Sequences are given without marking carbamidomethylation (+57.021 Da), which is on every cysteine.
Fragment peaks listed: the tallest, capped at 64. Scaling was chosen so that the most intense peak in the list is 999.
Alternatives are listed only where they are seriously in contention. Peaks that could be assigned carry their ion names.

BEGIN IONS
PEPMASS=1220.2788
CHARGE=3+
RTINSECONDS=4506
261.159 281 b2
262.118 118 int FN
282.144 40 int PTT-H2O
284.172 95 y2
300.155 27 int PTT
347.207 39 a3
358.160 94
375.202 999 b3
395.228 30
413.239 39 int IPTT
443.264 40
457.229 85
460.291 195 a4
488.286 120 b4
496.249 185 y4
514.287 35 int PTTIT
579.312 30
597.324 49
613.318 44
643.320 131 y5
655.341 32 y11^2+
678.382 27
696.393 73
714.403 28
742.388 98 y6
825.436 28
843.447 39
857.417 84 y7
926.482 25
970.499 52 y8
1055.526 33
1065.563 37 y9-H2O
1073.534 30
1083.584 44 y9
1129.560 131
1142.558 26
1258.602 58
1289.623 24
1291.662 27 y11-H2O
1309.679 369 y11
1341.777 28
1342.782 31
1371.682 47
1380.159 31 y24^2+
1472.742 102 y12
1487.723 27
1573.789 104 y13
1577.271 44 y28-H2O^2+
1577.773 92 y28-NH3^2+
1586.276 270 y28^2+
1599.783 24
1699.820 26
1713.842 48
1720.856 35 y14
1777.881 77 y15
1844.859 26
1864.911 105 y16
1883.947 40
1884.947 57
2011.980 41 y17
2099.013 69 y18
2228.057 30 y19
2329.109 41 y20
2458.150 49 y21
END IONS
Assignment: IFNIPTTITTVETESFSGFTYPELLDVFPDHK
Confidence: 0.99
Chemical formula: C171H252N36O53
Calculated monoisotopic mass: 3657.8130 Da
Cleavages seen: 22 of 31
Organism: Cupriavidus necator
Order not shown by the fragments: I1-F2, P5-I8, T9-V11, P22-E23, P29-D30, H31-K32
Probably mixed in: DIEVVGINDLLEPDYLAYM[Oxidation]LK, 2+, precursor 1220.12. Ions: b3 358.160, b4 457.229, b6 613.318, y9 1129.560, y10 1258.602, y11 1371.682, y14 1713.842, y16 1883.947

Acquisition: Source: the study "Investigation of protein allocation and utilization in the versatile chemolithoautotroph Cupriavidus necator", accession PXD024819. The sample derives from Cupriavidus necator H16. Conditions of this sample: strain: H16 (DSM 428); genome: GCA_000009285.2; material: whole cells; setting: chemostat steady state; medium: minimal medium, ammonium limitation (fructose carbon source); dilution rate: 0.20 per hour. Cleavage enzyme: trypsin. For these measurements the instrument was Q Exactive HF and fragmentation was done by HCD.